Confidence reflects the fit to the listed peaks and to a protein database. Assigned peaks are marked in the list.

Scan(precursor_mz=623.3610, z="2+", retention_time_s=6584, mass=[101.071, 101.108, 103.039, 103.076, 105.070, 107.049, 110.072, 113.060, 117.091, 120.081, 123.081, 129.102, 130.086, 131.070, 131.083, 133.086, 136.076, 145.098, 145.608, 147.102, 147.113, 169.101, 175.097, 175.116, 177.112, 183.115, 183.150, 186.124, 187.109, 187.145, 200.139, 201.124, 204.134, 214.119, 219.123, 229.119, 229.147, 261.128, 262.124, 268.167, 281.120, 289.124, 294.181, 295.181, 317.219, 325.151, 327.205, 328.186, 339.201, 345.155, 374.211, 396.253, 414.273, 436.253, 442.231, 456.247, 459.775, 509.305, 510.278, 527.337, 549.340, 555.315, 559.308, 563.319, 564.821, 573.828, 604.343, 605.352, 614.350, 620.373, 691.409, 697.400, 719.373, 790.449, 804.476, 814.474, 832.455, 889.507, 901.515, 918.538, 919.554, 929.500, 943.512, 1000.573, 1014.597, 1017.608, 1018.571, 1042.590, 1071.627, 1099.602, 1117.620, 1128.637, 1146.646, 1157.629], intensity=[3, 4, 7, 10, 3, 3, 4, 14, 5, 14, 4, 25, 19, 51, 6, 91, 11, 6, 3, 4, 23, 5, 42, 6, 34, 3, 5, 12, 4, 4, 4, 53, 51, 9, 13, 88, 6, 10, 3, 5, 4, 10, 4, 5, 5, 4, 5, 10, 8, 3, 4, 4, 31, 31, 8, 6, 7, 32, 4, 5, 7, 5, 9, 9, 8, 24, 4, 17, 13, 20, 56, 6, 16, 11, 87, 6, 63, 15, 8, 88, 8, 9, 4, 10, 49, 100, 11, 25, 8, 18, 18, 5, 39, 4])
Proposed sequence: no peptide assigned
Neutral mass: 1244.707 Da

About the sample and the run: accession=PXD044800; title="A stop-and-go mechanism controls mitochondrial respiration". Sample: Saccharomyces cerevisiae. Conditions of this sample: material: mitochondria. The sample was digested using trypsin. Acquired on Orbitrap Exploris 480.